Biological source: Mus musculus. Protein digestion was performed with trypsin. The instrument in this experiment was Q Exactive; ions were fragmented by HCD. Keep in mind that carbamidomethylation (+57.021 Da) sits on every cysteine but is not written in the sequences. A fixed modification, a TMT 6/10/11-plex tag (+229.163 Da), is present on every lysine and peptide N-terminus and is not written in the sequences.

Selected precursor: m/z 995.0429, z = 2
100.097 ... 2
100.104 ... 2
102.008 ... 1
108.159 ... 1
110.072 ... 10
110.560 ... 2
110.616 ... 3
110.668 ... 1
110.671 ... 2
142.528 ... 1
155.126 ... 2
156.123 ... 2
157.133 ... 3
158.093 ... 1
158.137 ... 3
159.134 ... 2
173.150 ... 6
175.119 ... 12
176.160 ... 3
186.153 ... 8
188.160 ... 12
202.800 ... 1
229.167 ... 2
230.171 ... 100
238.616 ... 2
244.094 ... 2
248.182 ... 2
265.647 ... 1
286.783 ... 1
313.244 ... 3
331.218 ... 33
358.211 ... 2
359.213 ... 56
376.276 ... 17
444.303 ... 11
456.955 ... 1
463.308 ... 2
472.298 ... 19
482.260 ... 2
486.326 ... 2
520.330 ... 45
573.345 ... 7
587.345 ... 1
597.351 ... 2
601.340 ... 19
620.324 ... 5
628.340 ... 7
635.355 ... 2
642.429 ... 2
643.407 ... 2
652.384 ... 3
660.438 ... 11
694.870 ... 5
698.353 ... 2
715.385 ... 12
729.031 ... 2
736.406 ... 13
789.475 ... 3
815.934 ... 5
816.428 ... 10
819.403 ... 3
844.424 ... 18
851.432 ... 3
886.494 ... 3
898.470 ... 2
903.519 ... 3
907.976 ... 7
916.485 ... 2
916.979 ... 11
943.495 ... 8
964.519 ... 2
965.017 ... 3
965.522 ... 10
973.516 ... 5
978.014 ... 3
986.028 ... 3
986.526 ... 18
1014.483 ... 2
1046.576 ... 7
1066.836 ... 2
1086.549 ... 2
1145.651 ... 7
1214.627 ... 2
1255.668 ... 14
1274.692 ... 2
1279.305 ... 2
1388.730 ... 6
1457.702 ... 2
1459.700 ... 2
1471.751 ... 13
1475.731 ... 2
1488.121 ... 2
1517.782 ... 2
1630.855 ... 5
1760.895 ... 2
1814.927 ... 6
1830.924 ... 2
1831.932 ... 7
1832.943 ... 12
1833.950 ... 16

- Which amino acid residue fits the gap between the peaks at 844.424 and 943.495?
  The gap equals 99.071 and corresponds to valine (V), which has a residue mass of 99.068.

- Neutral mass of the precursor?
  Mass (neutral) 1988.071 Da, computed as (m/z − 1.00728) × 2.

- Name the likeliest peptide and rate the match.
  ELENEVE[+14.0157]NEQKR
Chance of being right: 90%

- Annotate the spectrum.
  175.12: y1 +R
660.44: y3 +QK
789.48: y4 +E
903.52: y5 +N
1046.58: y6 +E[+14.0157]
1145.65: y7 +V
1274.69: y8 +E
1388.73: y9 +N
694.87: y9++
1517.78: y10 +E
1630.86: y11 +L
815.93: y11++
359.21: b1 +E
472.30: b2 +L
601.34: b3 +E
715.39: b4 +N
844.42: b5 +E
943.50: b6 +V
1086.55: b7 +E[+14.0157]
1457.70: b10 +NEQ
1814.93: b11 +K
907.98: b11++
158.09: y1-NH3
642.43: y3-H2O
643.41: y3-NH3
886.49: y5-NH3
698.35: b4-NH3
331.22: a1
444.30: a2
573.35: a3
816.43: a5
986.03: parent-H2O++
986.53: parent-NH3++
244.09: internal EN
486.33: internal QK
230.17: cleaved tag

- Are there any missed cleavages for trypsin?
  Missed sites: 1, after K11.

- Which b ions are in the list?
  b1, b2, b3, b4, b5, b6, b7, b10 and b11.

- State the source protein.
  Myosin-4 (Myh4, Q5SX39), residues 1825 to 1836; it is shared, with other genes numbering 1.

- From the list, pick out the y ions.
  y1, y3, y4, y5, y6, y7, y8, y9, y10 and y11.